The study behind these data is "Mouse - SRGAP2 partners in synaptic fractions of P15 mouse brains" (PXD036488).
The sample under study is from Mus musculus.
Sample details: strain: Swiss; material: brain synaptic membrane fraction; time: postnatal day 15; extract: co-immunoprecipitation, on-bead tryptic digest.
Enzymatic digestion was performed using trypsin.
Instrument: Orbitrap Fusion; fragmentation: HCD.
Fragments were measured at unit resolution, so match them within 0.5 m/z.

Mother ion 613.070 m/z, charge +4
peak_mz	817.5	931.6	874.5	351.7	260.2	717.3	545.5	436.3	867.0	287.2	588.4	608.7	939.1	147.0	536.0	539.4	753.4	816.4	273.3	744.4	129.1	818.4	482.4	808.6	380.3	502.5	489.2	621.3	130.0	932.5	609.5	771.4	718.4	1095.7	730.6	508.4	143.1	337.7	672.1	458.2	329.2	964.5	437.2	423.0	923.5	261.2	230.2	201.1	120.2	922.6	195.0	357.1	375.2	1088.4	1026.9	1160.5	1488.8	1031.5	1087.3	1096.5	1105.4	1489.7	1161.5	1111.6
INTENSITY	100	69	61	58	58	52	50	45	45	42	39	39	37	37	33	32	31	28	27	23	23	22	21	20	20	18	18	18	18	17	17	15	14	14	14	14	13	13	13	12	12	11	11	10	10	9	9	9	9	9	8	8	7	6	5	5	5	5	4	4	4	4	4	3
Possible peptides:
1. HGLQHEGIFRVSGSQVEVNDIK	0.99
Modified residues: none
Elemental formula: C106H169N33O34
Calculated mass: 2448.2510 Da
Intensity explained: 74%
Identified fragments: 120.2 -> imm. F | 129.1 -> y1-H2O | 147.0 -> y1 | 195.0 -> b2 | 260.2 -> y2 | 287.2 -> b5 2+ | 351.7 -> b6 2+ | 357.1 -> y3-H2O | 375.2 -> y3 | 380.3 -> b7 2+ | 436.3 -> b4 | 437.2 -> b4 M+1 | 489.2 -> y4 | 545.5 -> b15 3+ | 588.4 -> y5 | 608.7 -> prec-H2O 4+ | 621.3 -> b17 3+ | 672.1 -> y18 3+ or b12-H2O 2+ | 717.3 -> y6 | 718.4 -> y6 M+1 | 744.4 -> b14-H2O 2+ | 753.4 -> b14 2+ | 771.4 -> y21 3+ | 808.6 -> b15-H2O 2+ | 816.4 -> y7 | 817.5 -> b15 2+ | 867.0 -> b16 2+ | 874.5 -> y16 2+ | 922.6 -> b17-H2O 2+ | 931.6 -> b17 2+ | 939.1 -> y17 2+ | 1031.5 -> y9 | 1088.4 -> y10 | 1095.7 -> b20 2+ | 1488.8 -> b14-NH3 | 1489.7 -> b14-NH3 M+1